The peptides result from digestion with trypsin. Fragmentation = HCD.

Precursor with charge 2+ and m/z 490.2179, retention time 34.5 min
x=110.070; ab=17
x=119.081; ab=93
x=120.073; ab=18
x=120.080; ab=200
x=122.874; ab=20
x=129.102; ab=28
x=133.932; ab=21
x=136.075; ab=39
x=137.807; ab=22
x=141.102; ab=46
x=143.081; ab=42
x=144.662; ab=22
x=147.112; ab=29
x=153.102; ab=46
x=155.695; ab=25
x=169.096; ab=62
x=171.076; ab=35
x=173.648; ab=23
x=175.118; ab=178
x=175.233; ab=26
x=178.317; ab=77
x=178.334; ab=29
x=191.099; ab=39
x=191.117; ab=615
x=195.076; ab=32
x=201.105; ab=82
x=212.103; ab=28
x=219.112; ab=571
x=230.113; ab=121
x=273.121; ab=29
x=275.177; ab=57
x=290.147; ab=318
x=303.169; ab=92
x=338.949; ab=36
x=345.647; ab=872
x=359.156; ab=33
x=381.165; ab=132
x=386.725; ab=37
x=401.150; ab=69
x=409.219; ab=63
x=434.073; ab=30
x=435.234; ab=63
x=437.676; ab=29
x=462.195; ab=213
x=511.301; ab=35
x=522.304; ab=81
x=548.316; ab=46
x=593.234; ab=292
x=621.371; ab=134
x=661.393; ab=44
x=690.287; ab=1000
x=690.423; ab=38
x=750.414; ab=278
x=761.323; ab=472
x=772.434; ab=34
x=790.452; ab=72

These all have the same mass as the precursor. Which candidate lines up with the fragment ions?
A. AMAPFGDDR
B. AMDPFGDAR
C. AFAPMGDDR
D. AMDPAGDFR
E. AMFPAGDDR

Final answer: C, AFAPMGDDR. Tally of matched b and y ions: 4 for A, 1 for B, 9 for C, 1 for D and 4 for E.

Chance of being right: 99%
Fragment ions: 120.080 = immonium F | 141.102 = int(AP-CO) | 169.096 = int(AP) | 175.118 = y1+ | 191.117 = a2+ | 219.112 = b2+ | 273.121 = y2-NH3+ | 290.147 = b3+ | 345.647 = y6++ | 381.165 = y7++ | 401.150 = int(PMGD) | 462.195 = y4+ | 593.234 = y5+ | 690.287 = b7+ | 761.323 = y7+